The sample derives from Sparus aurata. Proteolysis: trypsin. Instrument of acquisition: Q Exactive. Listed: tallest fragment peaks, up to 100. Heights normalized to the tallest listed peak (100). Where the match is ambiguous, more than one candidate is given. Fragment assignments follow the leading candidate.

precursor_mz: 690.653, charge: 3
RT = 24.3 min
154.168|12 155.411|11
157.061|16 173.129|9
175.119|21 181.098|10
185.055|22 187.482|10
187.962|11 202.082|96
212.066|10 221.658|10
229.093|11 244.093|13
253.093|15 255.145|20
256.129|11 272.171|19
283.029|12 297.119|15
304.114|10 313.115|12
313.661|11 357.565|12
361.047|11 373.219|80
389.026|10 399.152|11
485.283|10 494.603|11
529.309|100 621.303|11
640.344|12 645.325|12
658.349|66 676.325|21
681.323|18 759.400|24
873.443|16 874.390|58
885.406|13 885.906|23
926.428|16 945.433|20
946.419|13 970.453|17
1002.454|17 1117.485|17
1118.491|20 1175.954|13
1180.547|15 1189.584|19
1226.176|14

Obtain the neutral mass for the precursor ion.
The expression (m/z − 1.00728) × 3 evaluates to 2068.937 Da.

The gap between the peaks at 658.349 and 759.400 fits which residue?
Here the gap is 101.051, a match for threonine (T) with its residue mass of 101.048.

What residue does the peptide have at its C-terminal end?
Residue: arginine (R).

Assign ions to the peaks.
mz,ion
175.12,y1 +R
272.17,y2 +P
373.22,y3 +T
529.31,y5 +GV
658.35,y6 +E
759.40,y7 +T
873.44,y8 +N
1189.58,y11 +TTN
885.41,y16^2
202.08,b2 +SN
255.15,y2-NH3
640.34,y6-H2O
970.45,y9-NH3
926.43,y17-NH3^2
185.06,b2-NH3
399.15,b4-NH3
229.09,internal-NN
253.09,internal-DH
885.91,y16^2 M+1

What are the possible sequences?
1. SNVDVDHNTTNNTEGVTPR [0.99]

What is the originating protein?
Protein phosphatase 1 regulatory subunit 37 (PPP1R37, A0A671W347), residues 17 to 35.

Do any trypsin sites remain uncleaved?
The peptide contains none.

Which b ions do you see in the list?
b2.

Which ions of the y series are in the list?
y1, y2, y3, y5, y6, y7, y8, y11 and y16.